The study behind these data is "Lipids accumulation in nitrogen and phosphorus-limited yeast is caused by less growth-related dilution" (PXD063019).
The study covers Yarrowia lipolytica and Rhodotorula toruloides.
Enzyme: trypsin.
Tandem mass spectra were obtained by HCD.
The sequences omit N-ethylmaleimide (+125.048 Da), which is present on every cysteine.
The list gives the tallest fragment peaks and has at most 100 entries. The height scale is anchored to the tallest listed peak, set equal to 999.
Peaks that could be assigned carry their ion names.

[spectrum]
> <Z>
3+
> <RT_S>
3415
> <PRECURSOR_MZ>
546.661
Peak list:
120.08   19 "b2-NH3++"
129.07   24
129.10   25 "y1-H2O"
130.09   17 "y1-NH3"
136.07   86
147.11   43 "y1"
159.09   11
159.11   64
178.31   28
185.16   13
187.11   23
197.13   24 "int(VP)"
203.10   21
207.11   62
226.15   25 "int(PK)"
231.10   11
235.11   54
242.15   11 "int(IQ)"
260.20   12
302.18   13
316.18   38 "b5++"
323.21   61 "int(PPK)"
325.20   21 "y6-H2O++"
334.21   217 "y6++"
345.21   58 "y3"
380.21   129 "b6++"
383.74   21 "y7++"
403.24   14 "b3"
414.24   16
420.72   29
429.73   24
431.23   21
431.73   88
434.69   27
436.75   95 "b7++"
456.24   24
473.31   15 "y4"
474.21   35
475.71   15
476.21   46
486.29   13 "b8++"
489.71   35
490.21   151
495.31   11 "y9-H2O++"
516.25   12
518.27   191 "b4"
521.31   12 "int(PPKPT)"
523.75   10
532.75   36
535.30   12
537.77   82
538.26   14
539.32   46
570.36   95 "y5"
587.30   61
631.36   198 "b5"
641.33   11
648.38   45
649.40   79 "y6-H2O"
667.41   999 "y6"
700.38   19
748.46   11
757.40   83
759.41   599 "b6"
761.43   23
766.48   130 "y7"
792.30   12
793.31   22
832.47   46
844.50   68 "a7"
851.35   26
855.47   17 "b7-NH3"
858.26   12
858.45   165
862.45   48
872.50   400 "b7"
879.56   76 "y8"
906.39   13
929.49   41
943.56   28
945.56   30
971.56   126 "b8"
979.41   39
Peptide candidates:
1) RVFDIQIVPPKPTK | 99%
Modified residues: none; Elemental formula: C77H128N20O19; Theoretical neutral mass: 1636.9665 Da; Cleavages seen: 10 of 13; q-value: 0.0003; Residues whose order the peaks leave open: R1-F3, P12-T13